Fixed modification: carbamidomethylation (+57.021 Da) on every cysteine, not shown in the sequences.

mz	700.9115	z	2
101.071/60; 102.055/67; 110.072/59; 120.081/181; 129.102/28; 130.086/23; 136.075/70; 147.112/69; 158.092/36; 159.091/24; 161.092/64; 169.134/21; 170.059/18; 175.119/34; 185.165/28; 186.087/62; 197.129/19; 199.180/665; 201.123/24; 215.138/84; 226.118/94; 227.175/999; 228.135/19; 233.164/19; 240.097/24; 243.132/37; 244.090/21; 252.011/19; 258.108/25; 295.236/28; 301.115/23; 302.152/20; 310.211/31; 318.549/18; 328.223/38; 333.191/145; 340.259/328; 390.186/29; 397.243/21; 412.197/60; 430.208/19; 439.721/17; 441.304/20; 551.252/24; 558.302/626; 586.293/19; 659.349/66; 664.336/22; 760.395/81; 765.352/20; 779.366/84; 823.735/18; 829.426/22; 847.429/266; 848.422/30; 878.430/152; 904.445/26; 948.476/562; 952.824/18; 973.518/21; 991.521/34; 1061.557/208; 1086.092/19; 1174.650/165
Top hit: LLLITSTTPQWK (confidence 99%)
Mods: none; Theoretical neutral mass: 1399.8075 Da; Error: +0.7 ppm; Bond coverage: 9 of 11; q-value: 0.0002; Protein's organism: Mus musculus; Residues whose order the peaks leave open: P9-Q10
Identified fragments: [(101.071, "Imm-Q"), (129.102, "y1-H2O"), (130.086, "y1-NH3"), (147.112, "y1"), (159.091, "Imm-W"), (197.129, "int. IT-H2O"), (199.180, "a2"), (215.138, "int. IT"), (226.118, "int. PQ"), (227.175, "b2"), (310.211, "int. LIT-H2O"), (328.223, "int. LIT"), (333.191, "y2"), (340.259, "b3"), (412.197, "int. PQW"), (441.304, "int. LLIT"), (558.302, "y4"), (659.349, "y5"), (760.395, "y6"), (829.426, "y7-H2O"), (847.429, "y7"), (948.476, "y8"), (1061.557, "y9"), (1174.650, "y10")]

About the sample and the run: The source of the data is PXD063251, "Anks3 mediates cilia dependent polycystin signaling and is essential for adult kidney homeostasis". Sample species: Mus musculus. Experimental condition: strain: Pkd1 flox/flox; Pax8rtTA; TetOCre; material: primary kidney cell culture; extract: anti-Anks3 immunoprecipitate, 75 kDa gel band. Digestion protease: trypsin. Note that the instrument was Q Exactive Plus.